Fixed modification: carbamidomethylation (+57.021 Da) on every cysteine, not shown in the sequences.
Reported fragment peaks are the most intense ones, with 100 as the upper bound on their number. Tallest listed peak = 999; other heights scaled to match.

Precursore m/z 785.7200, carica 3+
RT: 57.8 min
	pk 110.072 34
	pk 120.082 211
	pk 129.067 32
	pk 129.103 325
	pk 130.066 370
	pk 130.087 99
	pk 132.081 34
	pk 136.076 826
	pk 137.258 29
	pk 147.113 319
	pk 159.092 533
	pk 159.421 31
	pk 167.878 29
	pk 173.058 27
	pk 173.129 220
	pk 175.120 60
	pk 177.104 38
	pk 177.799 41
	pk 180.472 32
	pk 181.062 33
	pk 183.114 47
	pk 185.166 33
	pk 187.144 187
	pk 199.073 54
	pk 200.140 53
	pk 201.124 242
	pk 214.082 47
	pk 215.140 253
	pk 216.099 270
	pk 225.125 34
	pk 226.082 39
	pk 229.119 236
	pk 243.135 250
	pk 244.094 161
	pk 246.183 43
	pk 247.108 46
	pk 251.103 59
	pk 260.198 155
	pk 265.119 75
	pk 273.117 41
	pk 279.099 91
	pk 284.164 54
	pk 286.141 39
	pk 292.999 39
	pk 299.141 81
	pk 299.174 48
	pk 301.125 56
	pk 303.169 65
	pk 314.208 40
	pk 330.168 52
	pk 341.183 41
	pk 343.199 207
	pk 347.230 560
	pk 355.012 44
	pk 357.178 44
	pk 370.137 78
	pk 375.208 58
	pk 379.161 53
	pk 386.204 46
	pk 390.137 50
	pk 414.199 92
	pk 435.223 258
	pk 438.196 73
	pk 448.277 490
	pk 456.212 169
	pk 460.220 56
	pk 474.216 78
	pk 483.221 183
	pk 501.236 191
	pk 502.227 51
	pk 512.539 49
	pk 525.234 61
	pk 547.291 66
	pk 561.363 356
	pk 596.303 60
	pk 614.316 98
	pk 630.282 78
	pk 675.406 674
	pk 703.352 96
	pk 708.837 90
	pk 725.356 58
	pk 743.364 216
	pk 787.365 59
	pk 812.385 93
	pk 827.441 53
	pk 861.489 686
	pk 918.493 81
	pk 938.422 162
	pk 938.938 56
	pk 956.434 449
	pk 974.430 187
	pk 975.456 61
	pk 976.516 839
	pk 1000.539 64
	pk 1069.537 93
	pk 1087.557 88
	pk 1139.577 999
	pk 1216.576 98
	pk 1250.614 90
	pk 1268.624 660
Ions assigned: y1-H2O = 129.103, y1-NH3 = 130.087, immonium Y = 136.076, y1 = 147.113, immonium W = 159.092, int DG = 173.058, int LT-CO = 187.144, a2 = 201.124, int LT = 215.140, int QS = 216.099, int IE-H2O = 225.125, b2 = 229.119, int IE = 243.135, int YD-CO = 251.103, y2 = 260.198, int YD = 279.099, b3 = 286.141, int SIE = 330.168, y3 = 347.230, a4 = 386.204, b4 = 414.199, y4 = 448.277, b5-H2O = 483.221, b5 = 501.236, y5 = 561.363, b6-H2O = 596.303, b6 = 614.316, y6 = 675.406, b7-H2O = 725.356, b7 = 743.364, b8-H2O = 812.385, y7 = 861.489, b10-H2O = 956.434, y8 = 976.516, y9 = 1139.577, b12 = 1216.576, y10-H2O = 1250.614, y10 = 1268.624
Interpretation: IDGQSIESGSIEYDWNLTSLK (prob. 99%)
Molecular formula: C103H159N25O38
Theoretical neutral mass: 2354.1278 Da
Matched intensity: 69%
Source protein: Calreticulin-3 (CALR3, Q96L12)
Location: 186-206
Protein's organism: Homo sapiens

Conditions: The sample was prepared from Homo sapiens. Enzyme used for proteolysis: trypsin. The technique used to fragment the peptides was HCD.